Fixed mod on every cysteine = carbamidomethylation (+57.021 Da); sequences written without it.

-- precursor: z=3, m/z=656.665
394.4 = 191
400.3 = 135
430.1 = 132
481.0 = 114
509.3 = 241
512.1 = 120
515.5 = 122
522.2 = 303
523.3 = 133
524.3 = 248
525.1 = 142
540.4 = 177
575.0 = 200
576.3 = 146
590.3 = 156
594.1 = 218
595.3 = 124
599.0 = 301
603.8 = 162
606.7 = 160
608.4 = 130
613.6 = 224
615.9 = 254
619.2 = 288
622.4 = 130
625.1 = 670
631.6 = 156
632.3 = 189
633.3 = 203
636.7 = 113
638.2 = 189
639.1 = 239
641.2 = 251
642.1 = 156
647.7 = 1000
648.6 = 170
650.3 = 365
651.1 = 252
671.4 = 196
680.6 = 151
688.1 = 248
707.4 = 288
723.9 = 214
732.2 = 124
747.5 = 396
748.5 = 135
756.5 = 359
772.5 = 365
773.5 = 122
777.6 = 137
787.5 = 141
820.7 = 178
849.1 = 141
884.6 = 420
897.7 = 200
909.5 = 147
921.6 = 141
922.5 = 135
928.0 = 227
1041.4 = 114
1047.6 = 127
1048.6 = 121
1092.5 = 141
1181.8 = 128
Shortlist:
1. ISANAHIITPYHQTMDR | confident
Modified residues: none
Theoretical neutral mass: 1966.9683 Da
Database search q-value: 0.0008
Protein's organism: Cutibacterium granulosum
Peptide ends: one end was not made by the enzyme
Residues the ladder does not order: N4-A5, P10-Y11, T14-D16
Peaks accounted for: y4 (522.2), y5 (650.3), y6 (787.5), y8 (1047.6), y8++ (524.3), y9++ (575.0), y10++ (631.6), y11++ (688.1), y12++ (756.5), y14++ (849.1), y15++ (884.6), y16++ (928.0), b7 (707.4), b9 (921.6), b11 (1181.8), b13++ (723.9), b16++ (897.7), b16+++ (599.0), y5-H2O (632.3), y5-NH3 (633.3), y12-H2O++ (747.5), b6-H2O (576.3), y4 isotope (523.3)

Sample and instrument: The sample under study is from Cutibacterium granulosum DSM 20700. For digestion, trypsin was used. Acquired on Orbitrap Fusion Lumos with CID. Fragment m/z values are accurate only to about 0.5.